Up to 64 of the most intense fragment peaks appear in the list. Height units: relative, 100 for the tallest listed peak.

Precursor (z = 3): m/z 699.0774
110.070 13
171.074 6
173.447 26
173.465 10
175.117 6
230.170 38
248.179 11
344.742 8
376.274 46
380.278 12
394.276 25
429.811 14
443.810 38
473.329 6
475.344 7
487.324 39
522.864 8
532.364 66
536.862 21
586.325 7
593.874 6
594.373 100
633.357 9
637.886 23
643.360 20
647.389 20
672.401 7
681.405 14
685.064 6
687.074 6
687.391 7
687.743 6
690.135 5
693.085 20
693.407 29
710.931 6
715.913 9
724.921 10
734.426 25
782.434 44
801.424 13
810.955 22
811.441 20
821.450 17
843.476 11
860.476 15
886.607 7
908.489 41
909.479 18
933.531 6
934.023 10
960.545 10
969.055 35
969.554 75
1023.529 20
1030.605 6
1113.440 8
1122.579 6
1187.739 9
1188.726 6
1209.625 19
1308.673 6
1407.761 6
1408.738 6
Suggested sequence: [TMT6plex]-TK[TMT6plex]VVSVDSSSDGVK[TMT6plex], confident, 98%
Calculated monoisotopic mass: 2094.2141 Da; Mass error: -1.8 ppm; Share of listed intensity explained: 65%; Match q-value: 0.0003; Observed mass: 2094.210 Da
Ion assignments: tag ion (230.170); b2²⁺ (344.742); y1 (376.274); b3²⁺ (394.276); b4²⁺ (443.810); y2 (475.344); b5²⁺ (487.324); y3 (532.364); b6²⁺ (536.862); b7²⁺ (594.373); b8²⁺ (637.886); y4 (647.389); b9-H2O²⁺ (672.401); b9²⁺ (681.405); p-H2O³⁺ (693.085); p-NH3³⁺ (693.407); b10-H2O²⁺ (715.913); b10²⁺ (724.921); y5 (734.426); b11²⁺ (782.434); b12²⁺ (810.955); y6 (821.450); b13²⁺ (860.476); b4 (886.607); y7 (908.489); y8 (1023.529); y9 (1122.579); b7 (1187.739); y10 (1209.625); y11 (1308.673); y12 (1407.761)

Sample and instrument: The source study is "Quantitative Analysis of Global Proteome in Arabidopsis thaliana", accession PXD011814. Species of origin: Arabidopsis thaliana. Sample conditions: material: seedling. The protease used was trypsin. Acquisition details: instrument Q Exactive, fragmentation HCD.